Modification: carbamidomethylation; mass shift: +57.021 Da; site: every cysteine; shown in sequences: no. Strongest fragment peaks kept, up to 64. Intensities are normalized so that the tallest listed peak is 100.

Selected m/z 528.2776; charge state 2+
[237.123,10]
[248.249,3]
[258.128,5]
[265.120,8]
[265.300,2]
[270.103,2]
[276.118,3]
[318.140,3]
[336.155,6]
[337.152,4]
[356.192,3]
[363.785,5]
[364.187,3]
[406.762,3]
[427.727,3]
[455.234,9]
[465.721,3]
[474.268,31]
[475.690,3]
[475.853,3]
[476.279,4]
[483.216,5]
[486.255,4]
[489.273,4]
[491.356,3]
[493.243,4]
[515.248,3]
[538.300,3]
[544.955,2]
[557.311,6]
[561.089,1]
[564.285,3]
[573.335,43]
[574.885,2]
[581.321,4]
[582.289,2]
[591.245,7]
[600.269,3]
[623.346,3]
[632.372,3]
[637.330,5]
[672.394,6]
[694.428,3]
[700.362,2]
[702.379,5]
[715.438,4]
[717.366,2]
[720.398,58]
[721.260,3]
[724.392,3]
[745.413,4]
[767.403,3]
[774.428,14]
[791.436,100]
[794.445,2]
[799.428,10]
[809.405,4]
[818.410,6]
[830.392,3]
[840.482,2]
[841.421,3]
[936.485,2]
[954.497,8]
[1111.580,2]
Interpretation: TYAFVGLER
ID confidence: 99%
Runners-up: nothing close
Calculated mass: 1054.5447 Da | Precursor mass error: -3.9 ppm | Matched intensity: 63% | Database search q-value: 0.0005 | Stretches of unproven order: G6-R9
Annotated peaks: 237.123 is a2+; 265.120 is b2+; 318.140 is b3-H2O+; 336.155 is b3+; 474.268 is y4+; 483.216 is b4+; 564.285 is b5-H2O+; 573.335 is y5+; 582.289 is b5+; 702.379 is y6-H2O+; 720.398 is y6+; 774.428 is y7-NH3+; 791.436 is y7+; 936.485 is y8-H2O+; 954.497 is y8+

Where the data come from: Peptides were generated by digestion with trypsin. Recorded on timsTOF Pro.